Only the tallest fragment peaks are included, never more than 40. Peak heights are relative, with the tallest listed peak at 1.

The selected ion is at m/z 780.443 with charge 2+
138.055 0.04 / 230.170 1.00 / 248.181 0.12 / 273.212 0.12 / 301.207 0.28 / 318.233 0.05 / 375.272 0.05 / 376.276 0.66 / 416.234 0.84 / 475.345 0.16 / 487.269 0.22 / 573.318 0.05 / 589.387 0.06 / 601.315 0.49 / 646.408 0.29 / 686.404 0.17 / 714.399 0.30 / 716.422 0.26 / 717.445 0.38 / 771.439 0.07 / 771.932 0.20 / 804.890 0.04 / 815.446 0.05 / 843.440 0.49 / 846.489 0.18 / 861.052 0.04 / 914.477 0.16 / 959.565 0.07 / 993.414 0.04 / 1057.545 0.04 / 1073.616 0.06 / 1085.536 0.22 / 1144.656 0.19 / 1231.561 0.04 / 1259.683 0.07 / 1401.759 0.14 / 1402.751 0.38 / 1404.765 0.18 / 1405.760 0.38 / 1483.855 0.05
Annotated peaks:
y1 376.28
y2 475.35
y3 589.39
y4 646.41
y5 717.45
y6 846.49
y7 959.57
y8 1073.62
y9 1144.66
y10 1259.68
b1 301.21
b2 416.23
b3 487.27
b4 601.32
b5 714.40
b6 843.44
b7 914.48
b9 1085.54
a1 273.21
a4 573.32
a5 686.40
a6 815.45
a9 1057.55
precursor-18^2 771.44
precursor-17^2 771.93
tag ion 230.17
Candidates, best first: {"[+229.1629]-ADANLEAGNVK[+229.1629]": "secure, 99%"}
Theoretical neutral mass: 1558.8721 Da | Bond coverage: 10 of 10 | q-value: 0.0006 | Specificity: one end was not made by the enzyme | Order not fixed by the main ion series: none

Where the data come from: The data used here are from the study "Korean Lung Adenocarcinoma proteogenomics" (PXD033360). This one is from Homo sapiens. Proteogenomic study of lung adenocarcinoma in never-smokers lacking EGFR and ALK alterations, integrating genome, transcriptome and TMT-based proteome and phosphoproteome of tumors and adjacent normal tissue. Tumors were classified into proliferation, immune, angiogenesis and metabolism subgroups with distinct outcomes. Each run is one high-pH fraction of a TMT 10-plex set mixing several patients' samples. For digestion, trypsin was used. The instrument in this experiment was Q Exactive; ions were fragmented by HCD.